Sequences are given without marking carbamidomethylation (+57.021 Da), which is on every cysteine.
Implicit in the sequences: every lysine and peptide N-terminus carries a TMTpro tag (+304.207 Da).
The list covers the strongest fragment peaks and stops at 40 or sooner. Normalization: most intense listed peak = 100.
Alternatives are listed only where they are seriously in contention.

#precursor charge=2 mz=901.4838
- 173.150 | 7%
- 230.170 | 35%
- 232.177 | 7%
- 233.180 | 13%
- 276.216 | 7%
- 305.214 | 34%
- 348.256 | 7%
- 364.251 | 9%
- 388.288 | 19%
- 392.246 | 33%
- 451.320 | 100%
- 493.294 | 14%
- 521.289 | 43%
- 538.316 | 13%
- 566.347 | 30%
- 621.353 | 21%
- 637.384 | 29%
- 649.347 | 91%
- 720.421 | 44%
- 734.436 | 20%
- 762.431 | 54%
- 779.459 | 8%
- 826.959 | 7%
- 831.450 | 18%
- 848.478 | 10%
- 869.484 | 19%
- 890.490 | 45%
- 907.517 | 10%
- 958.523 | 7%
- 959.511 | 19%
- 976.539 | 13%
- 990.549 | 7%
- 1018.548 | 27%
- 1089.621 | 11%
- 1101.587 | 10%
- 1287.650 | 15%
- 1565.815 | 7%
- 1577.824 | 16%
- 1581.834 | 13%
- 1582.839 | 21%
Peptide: SEQIQQM[Oxidation]ADK - secure
Modifications: oxidation on M7 | Elemental formula: C63[13C]14H130N16[15N]4O26S | Monoisotopic mass: 1800.9537 Da | Cleavages seen: 9 of 9 | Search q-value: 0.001 | Protein: Citron rho-interacting kinase (Cit, E9PSL7) | Position in protein: 724-733 | Species: Rattus norvegicus | Precursor neutral mass: 1800.953 Da | Order not shown by the fragments: none
Annotated peaks: 305.214 [whole tag] | 364.251 [a1] | 392.246 [b1] | 451.320 [y1] | 493.294 [a2] | 521.289 [b2] | 566.347 [y2] | 621.353 [a3] | 637.384 [y3] | 649.347 [b3] | 720.421 [y4-CH4SO] | 734.436 [a4] | 762.431 [b4] | 848.478 [y5-CH4SO] | 869.484 [p-CH4SO++] | 890.490 [b5] | 976.539 [y6-CH4SO] | 990.549 [a6] | 1018.548 [b6] | 1089.621 [y7-CH4SO] | 1101.587 [b7-CH4SO] | 1287.650 [b9-CH4SO]

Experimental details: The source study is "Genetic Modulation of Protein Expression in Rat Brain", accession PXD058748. Biological source: Rattus norvegicus. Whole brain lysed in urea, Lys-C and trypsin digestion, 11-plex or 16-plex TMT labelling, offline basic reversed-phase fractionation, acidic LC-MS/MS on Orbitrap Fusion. The sample: material: whole brain. The proteins underwent trypsin digestion. Fragmentation was carried out by HCD, with Orbitrap Fusion as the instrument.